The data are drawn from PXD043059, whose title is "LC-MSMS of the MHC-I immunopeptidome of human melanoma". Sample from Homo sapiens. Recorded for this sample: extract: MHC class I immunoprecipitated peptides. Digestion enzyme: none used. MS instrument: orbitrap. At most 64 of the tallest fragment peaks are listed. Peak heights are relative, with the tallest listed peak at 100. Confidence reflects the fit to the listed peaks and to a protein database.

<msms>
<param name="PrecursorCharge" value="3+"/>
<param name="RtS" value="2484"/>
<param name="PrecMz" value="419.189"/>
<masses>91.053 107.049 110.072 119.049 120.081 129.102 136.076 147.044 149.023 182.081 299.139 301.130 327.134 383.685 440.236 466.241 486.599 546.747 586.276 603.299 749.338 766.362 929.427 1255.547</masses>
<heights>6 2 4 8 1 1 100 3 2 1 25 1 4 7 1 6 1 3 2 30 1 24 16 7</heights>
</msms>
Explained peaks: 182.081 = y1, 466.241 = y3, 603.299 = y4, 766.362 = y5, 383.685 = y5++, 929.427 = y6, 546.747 = y7++, 327.134 = b2, 586.276 = y4-NH3, 749.338 = y5-NH3, 299.139 = a2, 1255.547 = p, 301.130 = int(YH), 110.072 = imm(H), 136.076 = imm(Y)
Possible identities:
  YYYYHRQY, 0.99
Modifications: none | Calculated mass: 1254.5458 Da | Intensity explained: 89% | Cleavages seen: 6 of 7 | Protein: NADH dehydrogenase [ubiquinone] 1 beta subcomplex subunit 10 (NDUFB10, O96000) | Residues: 55-62 | Precursor neutral mass: 1254.545 Da | Order not fixed by the main ion series: R6-Q7